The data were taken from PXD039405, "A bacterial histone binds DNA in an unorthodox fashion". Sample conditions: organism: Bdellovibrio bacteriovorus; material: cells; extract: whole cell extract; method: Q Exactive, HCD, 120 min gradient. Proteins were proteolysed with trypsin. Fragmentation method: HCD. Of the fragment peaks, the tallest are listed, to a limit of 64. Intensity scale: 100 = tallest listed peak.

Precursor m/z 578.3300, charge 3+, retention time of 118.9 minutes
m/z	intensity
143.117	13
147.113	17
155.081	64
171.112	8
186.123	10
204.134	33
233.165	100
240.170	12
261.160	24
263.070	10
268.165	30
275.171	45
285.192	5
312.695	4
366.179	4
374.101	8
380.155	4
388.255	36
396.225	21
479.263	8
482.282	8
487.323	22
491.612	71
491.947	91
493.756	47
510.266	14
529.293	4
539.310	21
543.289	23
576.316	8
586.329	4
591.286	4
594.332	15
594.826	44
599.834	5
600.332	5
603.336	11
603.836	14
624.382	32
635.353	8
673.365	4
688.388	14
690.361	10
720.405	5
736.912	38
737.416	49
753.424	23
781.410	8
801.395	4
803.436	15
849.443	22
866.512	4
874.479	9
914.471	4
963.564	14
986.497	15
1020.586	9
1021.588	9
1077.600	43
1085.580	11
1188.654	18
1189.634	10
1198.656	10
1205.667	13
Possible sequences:
  IFPGIQGGPLEHVIAGK | almost certain
Mods: none
Formula: C81H129N21O21
Calculated mass: 1731.9672 Da
Error: +0.6 ppm
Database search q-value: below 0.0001
Protein match: Serine hydroxymethyltransferase (glyA, Q6MLK1)
Location: 255-271
Species: Bdellovibrio bacteriovorus
Observed mass: 1731.968 Da
Order not fixed by the main ion series: I1-F2, G4-I5
Explained peaks: 143.117 internal-GI-CO | 147.113 y1 | 155.081 internal-PG | 171.112 internal-GI | 186.123 y2-H2O | 204.134 y2 | 233.165 a2 | 261.160 b2 | 268.165 internal-PGI | 275.171 y3 | 312.695 y6^2 | 366.179 internal-EHV | 388.255 y4 | 396.225 internal-PGIQ | 479.263 internal-LEHV | 482.282 y9^2 | 487.323 y5 | 491.612 y15^3 | 491.947 y15^3 iso1 | 510.266 internal-PGIQGG | 539.310 y11^2 | 576.316 internal-PLEHV | 594.332 y12-H2O^2 | 594.826 y12-NH3^2 | 603.336 y12^2 | 603.836 y12^2 iso1 | 624.382 y6 | 673.365 b13^2 | 688.388 y14^2 | 736.912 y15^2 | 737.416 y15^2 iso1 | 753.424 y7 | 866.512 y8 | 963.564 y9 | 1020.586 y10 | 1021.588 y10 iso1 | 1077.600 y11 | 1205.667 y12